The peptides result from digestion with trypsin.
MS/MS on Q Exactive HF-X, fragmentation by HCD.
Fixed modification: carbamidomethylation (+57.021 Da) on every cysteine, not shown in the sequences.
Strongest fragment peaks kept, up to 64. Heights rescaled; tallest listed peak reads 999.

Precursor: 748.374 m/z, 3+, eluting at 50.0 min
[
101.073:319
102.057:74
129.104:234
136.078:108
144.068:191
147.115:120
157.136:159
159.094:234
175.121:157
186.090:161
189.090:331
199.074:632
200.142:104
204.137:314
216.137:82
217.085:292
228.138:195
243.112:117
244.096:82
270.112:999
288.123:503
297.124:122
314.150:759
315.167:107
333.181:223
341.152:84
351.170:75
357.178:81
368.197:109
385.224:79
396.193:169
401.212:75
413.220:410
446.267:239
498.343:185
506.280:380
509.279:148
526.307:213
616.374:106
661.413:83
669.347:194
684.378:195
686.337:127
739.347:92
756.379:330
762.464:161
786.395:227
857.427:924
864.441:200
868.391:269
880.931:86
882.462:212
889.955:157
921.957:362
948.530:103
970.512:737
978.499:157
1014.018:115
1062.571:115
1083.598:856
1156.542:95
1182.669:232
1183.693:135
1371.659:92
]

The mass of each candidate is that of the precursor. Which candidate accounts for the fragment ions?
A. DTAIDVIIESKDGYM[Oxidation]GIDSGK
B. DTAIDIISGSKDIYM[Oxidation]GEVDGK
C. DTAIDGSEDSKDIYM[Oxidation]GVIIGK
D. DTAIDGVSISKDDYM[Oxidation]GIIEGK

D, peptide DTAIDGVSISKDDYM[Oxidation]GIIEGK. Matched fragment ions of the b and y series: 9 for A, 8 for B, 8 for C and 15 for D.

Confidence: 99%
Explained peaks:
* 102.06 = imm E
* 129.10 = y1-H2O
* 136.08 = imm Y
* 147.12 = y1
* 189.09 = a2
* 199.07 = b2-H2O
* 204.14 = y2
* 217.09 = b2
* 270.11 = b3-H2O
* 288.12 = b3
* 315.17 = y3-H2O
* 333.18 = y3
* 401.21 = b4
* 446.27 = y4
* 616.37 = y6
* 686.34 = y12(2+)
* 786.40 = y14(2+)
* 864.44 = y16(2+)
* 889.96 = y17-CH4SO(2+)
* 921.96 = y17(2+)
* 978.50 = y18(2+)
* 1014.02 = y19(2+)
* 1156.54 = y10
* 1371.66 = y12
Probably mixed in: ANQVLITSYPSFR [z=2] - y1 175.12, b2 186.09, b3 314.15, b4 413.22, y4 506.28, b5 526.31, y5 669.35, y6 756.38, y7 857.43, y8 970.51, y9 1083.60, y10 1182.67